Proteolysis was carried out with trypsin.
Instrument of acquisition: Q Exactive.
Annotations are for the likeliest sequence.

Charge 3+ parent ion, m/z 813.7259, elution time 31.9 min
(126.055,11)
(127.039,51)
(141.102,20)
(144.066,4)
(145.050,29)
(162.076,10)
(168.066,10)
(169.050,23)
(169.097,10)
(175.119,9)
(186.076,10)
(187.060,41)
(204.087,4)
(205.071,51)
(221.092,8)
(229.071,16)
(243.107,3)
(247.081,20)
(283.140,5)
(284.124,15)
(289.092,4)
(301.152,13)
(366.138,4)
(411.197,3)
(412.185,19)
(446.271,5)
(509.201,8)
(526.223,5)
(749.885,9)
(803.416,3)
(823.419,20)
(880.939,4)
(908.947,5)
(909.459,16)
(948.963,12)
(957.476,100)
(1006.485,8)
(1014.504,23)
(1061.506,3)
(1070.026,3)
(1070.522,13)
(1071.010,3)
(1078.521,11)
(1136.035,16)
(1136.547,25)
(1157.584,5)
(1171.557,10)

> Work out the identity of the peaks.
* 175.119 = y1 +R
* 446.271 = y4 +SIA
* 803.416 = y7 +EVE
* 1157.584 = y10 +PQE
* 749.885 = y13++ +ANR
* 823.419 = y14++ +F
* 908.947 = y16++ +GN
* 957.476 = y17++ +P
* 1014.504 = y18++ +N
* 1078.521 = y19++ +Q
* 1136.035 = y20++ +N[+0.9840]
* 1171.557 = y21++ +A
* 169.097 = b2 +PA
* 284.124 = b3 +N[+0.9840]
* 412.185 = b4 +Q
* 526.223 = b5 +N
* 948.963 = y17-NH3++
* 1070.026 = y19-NH3++
* 509.201 = b5-NH3
* 141.102 = a2
* 243.107 = internal-QN

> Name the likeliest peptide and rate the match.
{"PAN[+0.9840]QNPGNFANRPQEEVESIAR": "confident, 98%"}

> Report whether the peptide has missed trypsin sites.
Missed cleavages: none.

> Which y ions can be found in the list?
y1, y4, y7, y10, y13, y14, y16, y17, y18, y19, y20 and y21.

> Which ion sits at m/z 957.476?
The ion at m/z 957.476 is y17++, corresponding to the last 17 residues (PGNFANRPQEEVESIAR), charge 2+.